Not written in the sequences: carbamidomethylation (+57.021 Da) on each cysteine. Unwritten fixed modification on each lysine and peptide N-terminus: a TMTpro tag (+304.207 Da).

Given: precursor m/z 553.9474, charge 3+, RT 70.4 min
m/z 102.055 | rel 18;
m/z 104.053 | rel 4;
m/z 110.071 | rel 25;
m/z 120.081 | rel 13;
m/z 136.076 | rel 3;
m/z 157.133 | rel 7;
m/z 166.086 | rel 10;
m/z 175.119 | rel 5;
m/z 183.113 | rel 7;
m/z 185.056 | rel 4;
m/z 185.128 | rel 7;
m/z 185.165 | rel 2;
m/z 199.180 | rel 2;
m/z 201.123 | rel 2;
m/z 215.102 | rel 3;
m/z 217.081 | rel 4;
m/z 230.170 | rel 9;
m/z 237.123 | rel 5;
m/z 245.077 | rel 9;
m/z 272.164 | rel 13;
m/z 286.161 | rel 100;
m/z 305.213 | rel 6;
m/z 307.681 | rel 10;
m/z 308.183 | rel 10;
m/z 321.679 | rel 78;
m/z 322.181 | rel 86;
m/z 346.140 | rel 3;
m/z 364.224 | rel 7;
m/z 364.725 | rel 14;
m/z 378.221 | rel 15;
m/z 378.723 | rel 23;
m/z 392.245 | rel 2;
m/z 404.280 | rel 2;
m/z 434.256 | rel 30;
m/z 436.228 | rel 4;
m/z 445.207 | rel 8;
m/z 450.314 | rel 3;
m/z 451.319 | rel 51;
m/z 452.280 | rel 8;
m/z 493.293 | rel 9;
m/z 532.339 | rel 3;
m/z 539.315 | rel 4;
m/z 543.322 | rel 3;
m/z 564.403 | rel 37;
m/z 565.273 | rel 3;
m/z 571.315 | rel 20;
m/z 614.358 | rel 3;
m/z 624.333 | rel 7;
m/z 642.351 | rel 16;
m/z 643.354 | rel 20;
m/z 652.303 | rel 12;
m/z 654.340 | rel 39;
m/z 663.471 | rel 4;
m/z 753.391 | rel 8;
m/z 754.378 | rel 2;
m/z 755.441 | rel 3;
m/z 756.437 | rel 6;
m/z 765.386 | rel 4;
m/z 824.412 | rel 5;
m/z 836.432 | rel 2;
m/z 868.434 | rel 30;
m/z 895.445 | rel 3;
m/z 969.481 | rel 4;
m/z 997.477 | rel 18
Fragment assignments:
102.06	immonium E
104.05	immonium M
120.08	immonium F
175.12	y(1)
305.21	whole tag
392.25	b(1)
436.23	y(3)
493.29	b(2)
565.27	y(4)
624.33	b(3)
652.30	y(5)
765.39	y(6)
824.41	b(5)
836.43	y(7)
895.45	b(6)
Rank 1: STMEAAISEFNR (90%)
Modifications: only the fixed ones
Elemental formula: C64[13C]7H115N17[15N]2O24S
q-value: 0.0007
Measured neutral mass: 1658.820 Da
Residues the ladder does not order: E4-A5, F10-N11

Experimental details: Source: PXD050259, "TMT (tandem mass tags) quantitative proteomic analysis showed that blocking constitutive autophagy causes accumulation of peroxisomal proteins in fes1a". The sample under study is from Arabidopsis thaliana. Sample conditions: material: seedlings; medium: MS solid medium. The digestion used trypsin. Precursors were fragmented using HCD; instrument: Q Exactive HF.